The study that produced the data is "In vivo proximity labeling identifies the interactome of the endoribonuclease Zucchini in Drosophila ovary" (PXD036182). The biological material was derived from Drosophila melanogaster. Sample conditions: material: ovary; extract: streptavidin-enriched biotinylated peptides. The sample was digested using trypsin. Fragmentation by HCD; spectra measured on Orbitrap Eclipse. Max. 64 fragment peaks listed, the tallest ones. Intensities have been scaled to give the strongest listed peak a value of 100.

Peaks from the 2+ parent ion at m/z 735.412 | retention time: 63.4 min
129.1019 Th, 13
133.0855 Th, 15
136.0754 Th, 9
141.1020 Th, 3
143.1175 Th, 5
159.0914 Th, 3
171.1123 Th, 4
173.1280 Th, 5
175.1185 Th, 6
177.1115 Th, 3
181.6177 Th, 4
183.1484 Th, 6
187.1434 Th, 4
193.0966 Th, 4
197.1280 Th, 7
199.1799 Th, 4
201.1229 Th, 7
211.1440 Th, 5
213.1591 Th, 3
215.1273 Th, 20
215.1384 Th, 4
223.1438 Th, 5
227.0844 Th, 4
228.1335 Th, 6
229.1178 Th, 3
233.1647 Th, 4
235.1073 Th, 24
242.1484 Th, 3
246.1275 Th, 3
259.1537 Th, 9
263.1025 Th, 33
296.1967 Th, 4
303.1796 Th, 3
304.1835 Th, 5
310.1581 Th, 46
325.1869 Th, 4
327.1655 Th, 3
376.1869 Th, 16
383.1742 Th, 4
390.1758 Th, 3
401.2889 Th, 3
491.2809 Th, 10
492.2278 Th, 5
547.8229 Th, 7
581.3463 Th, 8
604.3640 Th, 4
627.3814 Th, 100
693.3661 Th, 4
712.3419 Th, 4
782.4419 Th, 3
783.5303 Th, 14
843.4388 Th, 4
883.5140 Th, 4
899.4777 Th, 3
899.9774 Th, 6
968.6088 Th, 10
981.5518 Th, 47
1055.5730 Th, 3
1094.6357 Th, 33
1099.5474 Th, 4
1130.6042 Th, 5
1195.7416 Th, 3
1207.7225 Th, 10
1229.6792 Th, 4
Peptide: DFLLK[+226.0776]PEILR 90%
Mods: biotinylation on K5
Formula: C69H112N16O17S
Theoretical neutral mass: 1468.8112 Da
Cleavages seen: 6 of 9
From protein: ATP-dependent RNA helicase WM6 (Hel25E, Q27268)
Order taken from the database: D1-F2, P6-E7
What each peak is:
  175.12 y1
  235.11 a2
  263.10 b2
  376.19 b3
  401.29 y3
  491.28 y6^2+
  547.82 y7^2+
  581.35 internal-LLK[+226.0776]
  604.36 y8^2+
  627.38 y5
  843.44 b5
  981.55 y6
  1094.64 y7
  1207.72 y8